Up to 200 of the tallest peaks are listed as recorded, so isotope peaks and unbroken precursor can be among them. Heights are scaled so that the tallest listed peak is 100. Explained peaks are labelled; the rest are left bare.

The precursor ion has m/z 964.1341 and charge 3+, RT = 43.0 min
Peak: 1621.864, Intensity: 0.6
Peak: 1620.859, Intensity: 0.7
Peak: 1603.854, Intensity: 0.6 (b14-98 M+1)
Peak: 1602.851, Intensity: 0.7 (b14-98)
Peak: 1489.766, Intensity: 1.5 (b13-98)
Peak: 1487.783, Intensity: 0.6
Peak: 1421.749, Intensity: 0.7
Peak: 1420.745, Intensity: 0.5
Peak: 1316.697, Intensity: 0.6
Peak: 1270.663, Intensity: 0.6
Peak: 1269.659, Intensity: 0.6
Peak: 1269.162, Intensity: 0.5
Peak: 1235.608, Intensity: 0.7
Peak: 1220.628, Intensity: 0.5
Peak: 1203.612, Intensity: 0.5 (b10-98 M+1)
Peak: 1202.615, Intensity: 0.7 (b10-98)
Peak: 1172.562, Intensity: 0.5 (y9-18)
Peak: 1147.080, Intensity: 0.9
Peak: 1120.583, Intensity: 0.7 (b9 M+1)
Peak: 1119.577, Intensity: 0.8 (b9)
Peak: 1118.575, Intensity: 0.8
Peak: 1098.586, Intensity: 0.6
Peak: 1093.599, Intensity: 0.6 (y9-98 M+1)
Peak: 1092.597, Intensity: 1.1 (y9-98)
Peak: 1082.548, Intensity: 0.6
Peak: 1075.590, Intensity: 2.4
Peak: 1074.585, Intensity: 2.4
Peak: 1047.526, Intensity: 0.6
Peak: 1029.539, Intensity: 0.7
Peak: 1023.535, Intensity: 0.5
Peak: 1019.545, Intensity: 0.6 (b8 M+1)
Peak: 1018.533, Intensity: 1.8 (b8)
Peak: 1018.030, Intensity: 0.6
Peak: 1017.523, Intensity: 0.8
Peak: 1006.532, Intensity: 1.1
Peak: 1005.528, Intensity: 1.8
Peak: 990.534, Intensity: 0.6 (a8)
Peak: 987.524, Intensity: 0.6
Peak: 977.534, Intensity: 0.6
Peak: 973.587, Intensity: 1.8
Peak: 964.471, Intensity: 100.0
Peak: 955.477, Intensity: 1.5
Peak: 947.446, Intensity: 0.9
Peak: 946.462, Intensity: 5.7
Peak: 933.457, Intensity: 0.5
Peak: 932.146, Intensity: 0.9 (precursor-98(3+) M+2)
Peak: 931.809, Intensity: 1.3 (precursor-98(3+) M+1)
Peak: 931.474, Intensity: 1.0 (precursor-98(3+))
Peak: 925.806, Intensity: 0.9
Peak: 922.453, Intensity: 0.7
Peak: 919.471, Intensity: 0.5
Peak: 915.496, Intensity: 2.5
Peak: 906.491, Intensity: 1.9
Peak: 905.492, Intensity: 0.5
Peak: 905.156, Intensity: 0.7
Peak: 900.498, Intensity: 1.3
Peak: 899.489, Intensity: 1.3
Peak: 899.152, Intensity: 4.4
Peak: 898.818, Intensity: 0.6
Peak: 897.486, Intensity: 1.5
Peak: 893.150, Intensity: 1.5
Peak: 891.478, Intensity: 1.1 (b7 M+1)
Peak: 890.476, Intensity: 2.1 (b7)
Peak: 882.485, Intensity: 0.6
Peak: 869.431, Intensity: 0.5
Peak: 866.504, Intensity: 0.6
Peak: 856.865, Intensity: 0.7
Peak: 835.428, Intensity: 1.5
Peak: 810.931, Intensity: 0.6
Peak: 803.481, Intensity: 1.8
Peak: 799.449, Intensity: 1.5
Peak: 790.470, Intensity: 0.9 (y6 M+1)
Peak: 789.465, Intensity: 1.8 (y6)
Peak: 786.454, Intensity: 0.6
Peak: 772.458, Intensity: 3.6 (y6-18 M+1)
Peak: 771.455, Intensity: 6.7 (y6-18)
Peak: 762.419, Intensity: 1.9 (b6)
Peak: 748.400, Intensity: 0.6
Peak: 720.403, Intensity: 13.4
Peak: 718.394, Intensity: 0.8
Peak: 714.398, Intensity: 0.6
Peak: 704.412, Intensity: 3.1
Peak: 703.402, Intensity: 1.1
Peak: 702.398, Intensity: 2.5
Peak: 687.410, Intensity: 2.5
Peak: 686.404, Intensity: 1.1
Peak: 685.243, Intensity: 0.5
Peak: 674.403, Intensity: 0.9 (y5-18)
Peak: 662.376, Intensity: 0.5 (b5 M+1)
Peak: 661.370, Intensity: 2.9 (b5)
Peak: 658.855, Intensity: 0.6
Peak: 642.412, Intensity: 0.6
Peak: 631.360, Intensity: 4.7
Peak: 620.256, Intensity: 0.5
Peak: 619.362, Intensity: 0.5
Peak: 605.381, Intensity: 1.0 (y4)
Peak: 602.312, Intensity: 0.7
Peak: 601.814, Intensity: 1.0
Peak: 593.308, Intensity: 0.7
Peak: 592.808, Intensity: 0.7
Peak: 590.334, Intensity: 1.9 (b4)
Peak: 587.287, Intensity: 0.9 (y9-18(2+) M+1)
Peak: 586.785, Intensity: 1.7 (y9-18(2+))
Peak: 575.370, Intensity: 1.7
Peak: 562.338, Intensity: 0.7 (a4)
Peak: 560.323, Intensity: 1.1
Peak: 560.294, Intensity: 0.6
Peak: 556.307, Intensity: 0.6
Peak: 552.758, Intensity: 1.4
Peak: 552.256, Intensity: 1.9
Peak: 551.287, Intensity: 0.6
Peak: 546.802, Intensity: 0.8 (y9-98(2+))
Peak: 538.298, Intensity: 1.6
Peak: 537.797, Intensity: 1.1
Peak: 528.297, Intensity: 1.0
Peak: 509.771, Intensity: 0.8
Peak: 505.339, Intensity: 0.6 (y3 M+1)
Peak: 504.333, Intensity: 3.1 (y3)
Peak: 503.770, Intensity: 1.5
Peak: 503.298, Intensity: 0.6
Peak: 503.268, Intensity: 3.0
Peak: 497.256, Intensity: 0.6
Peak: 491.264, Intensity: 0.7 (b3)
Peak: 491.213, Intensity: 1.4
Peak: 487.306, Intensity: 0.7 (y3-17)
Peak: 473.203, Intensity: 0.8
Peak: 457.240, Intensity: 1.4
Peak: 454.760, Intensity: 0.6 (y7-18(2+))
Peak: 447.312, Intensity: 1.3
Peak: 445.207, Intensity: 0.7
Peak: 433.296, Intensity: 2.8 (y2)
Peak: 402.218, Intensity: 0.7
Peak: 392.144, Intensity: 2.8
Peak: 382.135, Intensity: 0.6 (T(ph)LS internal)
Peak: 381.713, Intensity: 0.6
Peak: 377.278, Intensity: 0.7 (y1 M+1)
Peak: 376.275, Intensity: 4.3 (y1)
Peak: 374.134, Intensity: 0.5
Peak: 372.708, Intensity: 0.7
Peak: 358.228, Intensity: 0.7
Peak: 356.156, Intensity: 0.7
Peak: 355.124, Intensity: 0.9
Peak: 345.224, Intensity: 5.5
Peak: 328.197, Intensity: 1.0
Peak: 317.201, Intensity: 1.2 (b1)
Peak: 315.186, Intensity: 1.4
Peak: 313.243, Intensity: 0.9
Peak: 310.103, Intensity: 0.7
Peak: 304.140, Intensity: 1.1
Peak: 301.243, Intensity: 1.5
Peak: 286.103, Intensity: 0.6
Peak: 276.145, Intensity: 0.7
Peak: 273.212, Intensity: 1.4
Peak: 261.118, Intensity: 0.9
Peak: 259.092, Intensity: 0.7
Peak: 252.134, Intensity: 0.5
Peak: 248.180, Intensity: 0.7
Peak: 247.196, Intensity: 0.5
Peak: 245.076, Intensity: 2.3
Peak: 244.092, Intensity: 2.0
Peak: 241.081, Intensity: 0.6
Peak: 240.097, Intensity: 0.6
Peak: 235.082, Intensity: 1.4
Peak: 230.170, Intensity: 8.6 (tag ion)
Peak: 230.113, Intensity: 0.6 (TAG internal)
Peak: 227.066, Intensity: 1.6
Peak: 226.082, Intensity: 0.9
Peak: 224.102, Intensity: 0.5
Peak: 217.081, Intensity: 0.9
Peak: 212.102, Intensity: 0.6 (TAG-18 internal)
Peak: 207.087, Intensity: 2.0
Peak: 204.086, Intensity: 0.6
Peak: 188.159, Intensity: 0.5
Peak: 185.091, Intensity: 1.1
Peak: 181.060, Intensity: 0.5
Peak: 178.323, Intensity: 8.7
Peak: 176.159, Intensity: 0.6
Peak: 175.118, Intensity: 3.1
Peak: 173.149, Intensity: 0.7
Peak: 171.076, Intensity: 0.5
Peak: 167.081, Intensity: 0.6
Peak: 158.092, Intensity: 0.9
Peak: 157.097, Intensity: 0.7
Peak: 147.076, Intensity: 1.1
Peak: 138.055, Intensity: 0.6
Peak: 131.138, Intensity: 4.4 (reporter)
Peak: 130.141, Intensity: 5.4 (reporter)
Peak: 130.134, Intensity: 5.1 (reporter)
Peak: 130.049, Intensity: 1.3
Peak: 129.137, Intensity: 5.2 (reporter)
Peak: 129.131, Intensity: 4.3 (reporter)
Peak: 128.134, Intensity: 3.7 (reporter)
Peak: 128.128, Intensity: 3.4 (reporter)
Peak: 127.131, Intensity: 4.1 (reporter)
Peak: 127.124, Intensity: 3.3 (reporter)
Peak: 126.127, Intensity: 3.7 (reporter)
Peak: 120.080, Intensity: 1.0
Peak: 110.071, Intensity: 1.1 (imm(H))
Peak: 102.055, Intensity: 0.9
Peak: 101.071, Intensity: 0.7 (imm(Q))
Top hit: (tmt)-SSSVATQQTT(ph)LSSIPS(ph)HPSTAGK(tmt)
Match probability: 45%
Could also be: (tmt)-SSSVATQQTTLSS(ph)IPS(ph)HPSTAGK(tmt) - 15%; (tmt)-SSSVATQQTTLS(ph)SIPS(ph)HPSTAGK(tmt) - 15%; (tmt)-SSSVATQQTT(ph)LSSIPSHPS(ph)TAGK(tmt) - 5%
Measured neutral mass: 2889.380 Da

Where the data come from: Organism: Mus musculus. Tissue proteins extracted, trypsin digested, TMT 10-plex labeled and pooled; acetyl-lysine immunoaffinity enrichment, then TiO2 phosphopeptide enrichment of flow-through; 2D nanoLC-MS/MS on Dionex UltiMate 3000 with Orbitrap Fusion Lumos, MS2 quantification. Conditions of this sample: strain: C57BL/6J; material: quadriceps muscle; extract: TiO2 phosphopeptide enrichment (acetyl-lysine flow-through); sex: female; mixed groups: young, aged, aged + Corylin, pooled reference. Digestion protease: trypsin. Measured on Orbitrap Fusion Lumos.